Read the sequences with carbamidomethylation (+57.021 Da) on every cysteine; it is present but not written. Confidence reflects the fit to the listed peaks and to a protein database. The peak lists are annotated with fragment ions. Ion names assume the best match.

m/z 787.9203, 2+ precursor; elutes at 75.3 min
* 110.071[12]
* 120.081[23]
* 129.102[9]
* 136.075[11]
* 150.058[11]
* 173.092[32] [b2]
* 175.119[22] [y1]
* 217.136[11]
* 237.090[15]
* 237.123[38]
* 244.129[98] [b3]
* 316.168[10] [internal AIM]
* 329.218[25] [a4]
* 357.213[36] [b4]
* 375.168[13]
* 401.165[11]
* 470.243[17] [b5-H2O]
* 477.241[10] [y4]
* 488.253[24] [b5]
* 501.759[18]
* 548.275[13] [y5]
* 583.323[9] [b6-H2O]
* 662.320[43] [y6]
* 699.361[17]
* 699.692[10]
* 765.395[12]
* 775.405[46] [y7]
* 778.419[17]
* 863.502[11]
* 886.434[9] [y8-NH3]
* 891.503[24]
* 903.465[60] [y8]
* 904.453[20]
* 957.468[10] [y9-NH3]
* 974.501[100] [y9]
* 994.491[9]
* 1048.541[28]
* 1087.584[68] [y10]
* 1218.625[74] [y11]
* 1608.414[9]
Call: TAAIMLAQLNANSTR
Est. probability: 0.99
Mass error: +0.9 ppm
Share of listed intensity explained: 68%
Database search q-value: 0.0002
Source protein: 1-phosphatidylinositol 4-kinase (A0A0F7SMK8)
Residues: 791-805
Precursor neutral mass: 1573.826 Da

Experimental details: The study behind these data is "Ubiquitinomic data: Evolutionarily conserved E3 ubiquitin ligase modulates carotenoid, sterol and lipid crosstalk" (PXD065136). Taxon: Phaffia rhodozyma. The sample: strain: CBS 6938; material: cells; time: 12 h culture; extract: K-ε-GG ubiquitin remnant peptide enrichment. The digestion used trypsin. Spectra from Q Exactive HF-X, fragmentation method HCD.